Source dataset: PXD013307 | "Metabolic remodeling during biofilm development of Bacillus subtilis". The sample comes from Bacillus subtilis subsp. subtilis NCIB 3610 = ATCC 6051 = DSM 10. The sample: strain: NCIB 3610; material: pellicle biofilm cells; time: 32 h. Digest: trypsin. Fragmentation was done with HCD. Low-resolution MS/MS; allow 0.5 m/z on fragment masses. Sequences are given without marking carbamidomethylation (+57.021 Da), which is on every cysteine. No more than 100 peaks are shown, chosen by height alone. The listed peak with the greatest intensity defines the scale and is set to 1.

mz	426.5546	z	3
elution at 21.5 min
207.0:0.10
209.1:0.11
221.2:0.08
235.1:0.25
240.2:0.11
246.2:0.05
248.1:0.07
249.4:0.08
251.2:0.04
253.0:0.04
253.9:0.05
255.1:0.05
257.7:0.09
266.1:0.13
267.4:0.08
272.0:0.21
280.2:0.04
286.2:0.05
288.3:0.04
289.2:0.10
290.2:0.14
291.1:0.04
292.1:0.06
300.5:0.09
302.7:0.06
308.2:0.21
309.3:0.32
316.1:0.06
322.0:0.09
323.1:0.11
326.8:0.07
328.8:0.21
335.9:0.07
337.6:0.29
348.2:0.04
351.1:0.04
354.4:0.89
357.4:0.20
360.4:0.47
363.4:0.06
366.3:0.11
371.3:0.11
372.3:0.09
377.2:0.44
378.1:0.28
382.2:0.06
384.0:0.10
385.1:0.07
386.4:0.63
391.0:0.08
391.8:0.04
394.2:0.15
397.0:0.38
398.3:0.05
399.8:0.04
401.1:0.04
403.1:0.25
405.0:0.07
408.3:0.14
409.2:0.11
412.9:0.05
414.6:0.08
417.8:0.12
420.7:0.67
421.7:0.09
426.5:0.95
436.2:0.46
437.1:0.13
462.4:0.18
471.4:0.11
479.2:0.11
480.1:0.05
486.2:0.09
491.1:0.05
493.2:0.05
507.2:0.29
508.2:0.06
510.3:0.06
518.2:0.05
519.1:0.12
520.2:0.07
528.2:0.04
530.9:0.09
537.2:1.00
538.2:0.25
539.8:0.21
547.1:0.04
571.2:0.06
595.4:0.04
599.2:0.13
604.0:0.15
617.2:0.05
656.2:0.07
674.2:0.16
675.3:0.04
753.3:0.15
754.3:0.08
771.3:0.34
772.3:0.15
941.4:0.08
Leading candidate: AGAHGIPHTFNR
Chance of being right: 99%
Calculated monoisotopic mass: 1276.6425 Da
Intensity explained: 38%
From protein: Glutamate-1-semialdehyde 2,1-aminomutase (hemL, P30949)
Taxon: Bacillus subtilis
Precursor neutral mass: 1276.642 Da
Residues the ladder does not order: N11-R12
Matched peaks: y4+ 537.2, precursor-H2O+++ 420.7, y6++ 386.4, y9+++ 360.4, y3+ 436.2, y6+ 771.3, b6+ 507.2, y4+ isotope 538.2, y11+++ 403.1, y9++ 539.8, y5+ 674.2, b5+ 394.2, y6+ isotope 772.3, y3+ isotope 437.1, b8++ 371.3, y8++ 471.4, y2+ 289.2, y10+++ 384.0, y8+ 941.4, b6+ isotope 508.2, b7++ 302.7, y5+ isotope 675.3